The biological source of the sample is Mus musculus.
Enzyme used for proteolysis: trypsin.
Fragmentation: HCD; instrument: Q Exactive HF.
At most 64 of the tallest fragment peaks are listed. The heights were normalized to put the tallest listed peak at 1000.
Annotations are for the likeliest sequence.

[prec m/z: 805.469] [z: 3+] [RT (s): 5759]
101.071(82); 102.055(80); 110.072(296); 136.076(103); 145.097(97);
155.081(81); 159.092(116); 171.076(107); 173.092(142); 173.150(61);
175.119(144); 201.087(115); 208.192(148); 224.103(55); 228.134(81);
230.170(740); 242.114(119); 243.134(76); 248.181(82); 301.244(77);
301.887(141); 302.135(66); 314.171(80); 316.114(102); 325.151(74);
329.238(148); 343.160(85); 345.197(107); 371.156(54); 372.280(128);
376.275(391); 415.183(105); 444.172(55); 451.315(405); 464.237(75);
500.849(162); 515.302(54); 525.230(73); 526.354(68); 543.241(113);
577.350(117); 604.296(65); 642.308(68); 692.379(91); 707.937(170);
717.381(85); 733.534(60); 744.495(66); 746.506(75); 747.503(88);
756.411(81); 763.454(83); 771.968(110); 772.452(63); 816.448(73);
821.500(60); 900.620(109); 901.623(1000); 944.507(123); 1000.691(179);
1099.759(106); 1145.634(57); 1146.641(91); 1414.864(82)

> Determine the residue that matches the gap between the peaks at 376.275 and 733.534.
That is a gap of 357.259, so it matches lysine (K) with a TMT 6/10/11-plex tag (residue mass 357.258).

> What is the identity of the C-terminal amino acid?
The residue is lysine (K).

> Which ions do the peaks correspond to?
376.275 y1+ | 733.534 y2+ | 901.623 y4+ | 451.315 y4++ | 1000.691 y5+ | 500.849 y5++ | 1099.759 y6+ | 1414.864 y9+ | 707.937 y9++ | 771.968 y10++ | 821.500 y11++ | 173.092 b2+ | 763.454 y10-NH3++ | 155.081 b2-H2O+ | 242.114 b3-H2O+ | 343.160 b4-H2O+ | 543.241 b6-H2O+ | 145.097 a2+ | 201.087 AE internal | 228.134 VQ internal | 243.134 EL internal | 302.135 TAE internal | 314.171 AEL internal | 316.114 GEE internal | 415.183 GEEV internal | 444.172 QGEE internal | 526.354 PAK(+229.16) internal | 101.071 Imm-Q | 102.055 Imm-E | 230.170 whole tag

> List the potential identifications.
ATSTAELVVQGEEVVPAK(+229.16)K(+229.16) - high, 99%

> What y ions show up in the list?
y1, y2, y4, y5, y6, y9, y10 and y11.

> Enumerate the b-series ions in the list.
b2.

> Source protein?
Titin (Ttn, A2ASS6), residues 185 to 203.

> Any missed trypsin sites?
1, namely after K18.